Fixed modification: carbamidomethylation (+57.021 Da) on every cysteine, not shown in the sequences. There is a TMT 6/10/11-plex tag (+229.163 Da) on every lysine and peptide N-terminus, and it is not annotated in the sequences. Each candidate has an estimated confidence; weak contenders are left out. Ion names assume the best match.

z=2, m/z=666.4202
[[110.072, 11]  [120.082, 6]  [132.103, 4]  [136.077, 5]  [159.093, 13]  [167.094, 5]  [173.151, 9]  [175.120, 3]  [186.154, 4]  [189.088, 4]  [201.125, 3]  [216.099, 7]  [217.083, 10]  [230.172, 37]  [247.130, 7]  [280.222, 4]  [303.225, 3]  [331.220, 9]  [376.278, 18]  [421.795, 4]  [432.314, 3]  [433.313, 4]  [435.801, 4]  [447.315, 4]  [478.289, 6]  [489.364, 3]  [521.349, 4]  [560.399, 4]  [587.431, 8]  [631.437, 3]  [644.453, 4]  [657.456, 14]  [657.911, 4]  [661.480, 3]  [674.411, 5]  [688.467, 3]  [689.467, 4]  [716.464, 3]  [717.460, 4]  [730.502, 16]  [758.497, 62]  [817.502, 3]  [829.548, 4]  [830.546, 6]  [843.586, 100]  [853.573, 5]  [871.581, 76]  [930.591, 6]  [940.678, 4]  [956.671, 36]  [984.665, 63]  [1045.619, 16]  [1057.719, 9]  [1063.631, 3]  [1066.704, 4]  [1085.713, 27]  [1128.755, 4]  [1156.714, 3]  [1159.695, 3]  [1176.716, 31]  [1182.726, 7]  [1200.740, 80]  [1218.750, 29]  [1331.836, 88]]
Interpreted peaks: 132.103 y1, 247.130 y2, 587.431 b1, 644.453 b2, 758.497 b3, 871.581 b4, 984.665 b5, 1085.713 b6, 1200.740 b7, 853.573 b4-H2O, 1182.726 b7-H2O, 730.502 a3, 843.586 a4, 956.671 a5, 1057.719 a6, 657.911 precursor-NH3^2, 1331.836 precursor, 230.172 intact tag
First choice: KGNLLTDL
Reliability: 99%
Modified residues: only the fixed ones
Mass error: +2.4 ppm
Intensity explained: 68%
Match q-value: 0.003
From protein: Acetylglutamate kinase (argB, Q0KF61)
Protein positions: 234-241
Taxon: Cupriavidus necator
Cleavage: one end was not made by the enzyme

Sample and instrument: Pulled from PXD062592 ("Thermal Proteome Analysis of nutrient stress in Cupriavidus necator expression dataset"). Species: Cupriavidus necator H16. Sample conditions: strain: H16; material: cells. For digestion, trypsin was used. MS instrument: Q Exactive. Processing: isotope clusters collapsed and converted to charge 1; other peaks left as measured.